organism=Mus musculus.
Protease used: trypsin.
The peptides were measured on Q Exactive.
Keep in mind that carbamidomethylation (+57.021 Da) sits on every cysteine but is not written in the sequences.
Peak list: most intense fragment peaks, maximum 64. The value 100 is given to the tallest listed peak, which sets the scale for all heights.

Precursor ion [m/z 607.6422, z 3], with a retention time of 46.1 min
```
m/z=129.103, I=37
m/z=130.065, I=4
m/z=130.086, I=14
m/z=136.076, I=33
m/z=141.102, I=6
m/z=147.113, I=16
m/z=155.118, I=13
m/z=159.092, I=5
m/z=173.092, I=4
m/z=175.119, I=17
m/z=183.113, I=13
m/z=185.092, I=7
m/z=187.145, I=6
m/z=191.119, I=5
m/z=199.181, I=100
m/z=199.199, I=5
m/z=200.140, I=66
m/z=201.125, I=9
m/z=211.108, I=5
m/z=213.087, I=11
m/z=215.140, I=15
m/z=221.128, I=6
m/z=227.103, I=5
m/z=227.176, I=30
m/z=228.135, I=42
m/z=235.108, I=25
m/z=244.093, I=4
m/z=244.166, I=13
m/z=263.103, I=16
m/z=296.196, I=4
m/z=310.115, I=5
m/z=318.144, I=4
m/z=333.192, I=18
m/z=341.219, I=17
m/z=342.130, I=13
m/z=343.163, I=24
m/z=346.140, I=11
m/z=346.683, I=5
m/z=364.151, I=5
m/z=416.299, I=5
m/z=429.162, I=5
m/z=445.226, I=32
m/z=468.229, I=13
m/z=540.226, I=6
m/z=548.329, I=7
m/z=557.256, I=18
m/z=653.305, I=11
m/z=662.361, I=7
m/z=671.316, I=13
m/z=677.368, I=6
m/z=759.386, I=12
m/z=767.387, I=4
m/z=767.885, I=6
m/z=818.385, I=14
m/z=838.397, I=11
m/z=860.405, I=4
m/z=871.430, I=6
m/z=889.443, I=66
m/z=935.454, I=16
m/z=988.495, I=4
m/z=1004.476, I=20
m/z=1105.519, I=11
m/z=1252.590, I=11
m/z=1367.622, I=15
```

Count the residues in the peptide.
It has 15 residues.

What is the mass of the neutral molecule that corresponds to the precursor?
1819.905 Da. Working: subtract the proton mass 1.00728 from the m/z, then multiply by 3.

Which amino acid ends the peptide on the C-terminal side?
K (lysine).

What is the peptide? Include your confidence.
LINIDFTDPDESKWK [0.99]

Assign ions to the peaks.
129.103 = y1-H2O+, 130.086 = y1-NH3+, 147.113 = y1+, 159.092 = imm W, 199.181 = a2+, 227.176 = b2+, 333.192 = y2+, 341.219 = b3+, 342.130 = internal-PDE, 343.163 = internal-NID, 346.140 = internal-DFT-H2O, 364.151 = internal-DFT, 429.162 = internal-TDPD, 445.226 = y7++, 557.256 = internal-PDESK, 677.368 = y5+, 871.430 = y7-H2O+, 889.443 = y7+, 1004.476 = y8+, 1105.519 = y9+, 1252.590 = y10+, 1367.622 = y11+

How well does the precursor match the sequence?
The computed m/z is 607.6404; the error is therefore +3.0 ppm.